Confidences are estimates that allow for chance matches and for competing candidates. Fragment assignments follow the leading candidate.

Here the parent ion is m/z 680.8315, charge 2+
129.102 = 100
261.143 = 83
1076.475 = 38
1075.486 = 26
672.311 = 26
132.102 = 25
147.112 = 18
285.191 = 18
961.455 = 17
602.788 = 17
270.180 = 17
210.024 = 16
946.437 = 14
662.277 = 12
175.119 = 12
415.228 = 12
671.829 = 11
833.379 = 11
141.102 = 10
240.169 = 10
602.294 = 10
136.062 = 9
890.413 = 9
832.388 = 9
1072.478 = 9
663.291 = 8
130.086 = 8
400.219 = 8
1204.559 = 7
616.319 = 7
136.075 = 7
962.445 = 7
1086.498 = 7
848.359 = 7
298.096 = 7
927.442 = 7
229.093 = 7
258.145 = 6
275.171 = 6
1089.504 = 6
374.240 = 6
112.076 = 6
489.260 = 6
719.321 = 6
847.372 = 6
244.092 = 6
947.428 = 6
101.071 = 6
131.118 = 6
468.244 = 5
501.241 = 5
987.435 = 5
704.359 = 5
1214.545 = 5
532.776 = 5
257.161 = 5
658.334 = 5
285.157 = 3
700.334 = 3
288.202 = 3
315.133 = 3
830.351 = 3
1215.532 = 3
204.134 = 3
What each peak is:
y1 +K 147.11
y2 +Q 275.17
y3 +V 374.24
y4 +D 489.26
y7 +EDN 847.37
y9 +DL 1075.49
b8 987.44
b9 +V 1086.50
b10 +Q 1214.55
y1-H2O 129.10
y1-NH3 130.09
y2-H2O 257.16
y2-NH3 258.15
y6-H2O 700.33
y7-NH3 830.35
precursor-H2O²⁺ 671.83
precursor-NH3²⁺ 672.31
imm. Q 101.07
Likeliest peptide: VK(cm)DLEDNDVQK
Estimated confidence: toss-up
Also possible: (cm)-VKDLEDNDVQK (long shot)
Measured neutral mass: 1359.648 Da

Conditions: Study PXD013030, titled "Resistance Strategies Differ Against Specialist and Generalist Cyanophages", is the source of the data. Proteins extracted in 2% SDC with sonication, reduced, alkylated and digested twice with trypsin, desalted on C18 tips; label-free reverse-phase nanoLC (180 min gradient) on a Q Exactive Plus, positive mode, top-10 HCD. Sample conditions: organism: Synechococcus; treatment: cyanophage infection. Cleaved with trypsin. Peptide fragmentation: HCD.